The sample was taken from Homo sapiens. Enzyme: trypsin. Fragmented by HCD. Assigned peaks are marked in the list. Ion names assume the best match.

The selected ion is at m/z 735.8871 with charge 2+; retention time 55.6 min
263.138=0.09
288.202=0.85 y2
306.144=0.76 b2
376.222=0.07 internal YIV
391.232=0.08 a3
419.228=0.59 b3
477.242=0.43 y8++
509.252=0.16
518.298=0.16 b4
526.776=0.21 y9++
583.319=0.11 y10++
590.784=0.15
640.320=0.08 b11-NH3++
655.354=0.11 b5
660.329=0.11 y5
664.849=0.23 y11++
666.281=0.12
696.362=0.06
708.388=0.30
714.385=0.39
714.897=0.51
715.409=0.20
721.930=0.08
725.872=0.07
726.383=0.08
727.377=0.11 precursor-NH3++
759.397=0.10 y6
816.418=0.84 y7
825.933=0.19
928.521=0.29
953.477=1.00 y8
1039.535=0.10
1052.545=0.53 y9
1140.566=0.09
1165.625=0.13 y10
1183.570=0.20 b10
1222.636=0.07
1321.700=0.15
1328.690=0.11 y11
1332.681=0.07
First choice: [Carbamyl]-VYIVHGVQEDLR (99%)
Formula: C65H103N19O20
Calculated mass: 1469.7627 Da
Precursor error: -2.1 ppm
Share of listed intensity explained: 68%
Cleavages seen: 8 of 11
Protein: Exosome complex component RRP42 (EXOSC7, Q15024)
Species: Homo sapiens